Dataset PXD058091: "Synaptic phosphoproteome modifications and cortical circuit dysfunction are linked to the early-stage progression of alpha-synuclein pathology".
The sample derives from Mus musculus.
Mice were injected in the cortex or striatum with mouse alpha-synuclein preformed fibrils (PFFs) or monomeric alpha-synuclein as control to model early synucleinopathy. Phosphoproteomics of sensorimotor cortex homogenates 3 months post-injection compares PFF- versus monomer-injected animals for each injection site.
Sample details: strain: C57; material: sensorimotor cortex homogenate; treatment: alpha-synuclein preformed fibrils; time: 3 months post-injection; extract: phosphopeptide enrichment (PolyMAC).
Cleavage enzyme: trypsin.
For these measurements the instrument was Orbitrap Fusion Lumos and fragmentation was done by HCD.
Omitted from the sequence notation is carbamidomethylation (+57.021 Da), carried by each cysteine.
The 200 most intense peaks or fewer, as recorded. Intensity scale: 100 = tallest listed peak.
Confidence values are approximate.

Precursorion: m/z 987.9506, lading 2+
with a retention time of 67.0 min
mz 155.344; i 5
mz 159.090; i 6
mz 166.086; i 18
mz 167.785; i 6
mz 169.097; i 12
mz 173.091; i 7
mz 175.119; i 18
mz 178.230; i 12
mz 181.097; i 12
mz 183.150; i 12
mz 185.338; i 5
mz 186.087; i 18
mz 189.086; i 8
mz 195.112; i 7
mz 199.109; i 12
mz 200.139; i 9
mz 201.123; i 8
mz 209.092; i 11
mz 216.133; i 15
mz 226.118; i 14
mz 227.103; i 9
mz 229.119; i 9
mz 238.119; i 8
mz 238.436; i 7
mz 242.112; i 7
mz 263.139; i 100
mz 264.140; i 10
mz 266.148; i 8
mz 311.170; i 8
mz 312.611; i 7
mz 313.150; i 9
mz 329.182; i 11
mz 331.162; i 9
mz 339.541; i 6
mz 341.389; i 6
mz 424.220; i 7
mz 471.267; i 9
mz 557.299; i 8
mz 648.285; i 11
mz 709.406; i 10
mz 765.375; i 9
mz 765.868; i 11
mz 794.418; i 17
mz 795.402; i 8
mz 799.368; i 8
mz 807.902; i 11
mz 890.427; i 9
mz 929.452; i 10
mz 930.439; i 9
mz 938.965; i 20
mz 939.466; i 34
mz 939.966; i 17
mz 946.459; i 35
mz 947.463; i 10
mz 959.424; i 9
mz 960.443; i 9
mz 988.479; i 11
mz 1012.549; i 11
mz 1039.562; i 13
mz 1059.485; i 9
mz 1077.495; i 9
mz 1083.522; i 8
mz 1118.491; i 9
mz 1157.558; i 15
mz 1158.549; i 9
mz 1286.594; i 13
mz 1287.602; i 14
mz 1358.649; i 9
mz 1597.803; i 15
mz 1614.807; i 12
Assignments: 166.086: y1 +F, 263.139: y2 +P, 216.133: b2 +SK, 331.162: b3 +D, 648.285: b6 +TTD, 890.427: b8 +EL, 199.109: b2-NH3, 313.150: b3-H2O, 959.424: b9-H3PO4, 1157.558: b11-H3PO4, 1286.594: b12-H3PO4, 1614.807: b15-H3PO4, 807.902: b15-H3PO4++, 938.965: precursor-H3PO4++, 311.170: int(EAK-H2O), 329.182: int(EAK), 264.140: y2 13C, 939.466: precursor-H3PO4++ 13C, 939.966: precursor-H3PO4++ 13C2, 1287.602: b12-H3PO4 13C
Proposed peptide: SKDTTDELS[Phospho]VVEAKEPF - very strong, 98%
Formula: C82H132N19O35P | Calculated monoisotopic mass: 1973.8871 Da | Intensity explained: 42% | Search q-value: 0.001 | Precursor neutral mass: 1973.887 Da | Stretches of unproven order: S1-K2, T4-D6, E7-L8, S9-E15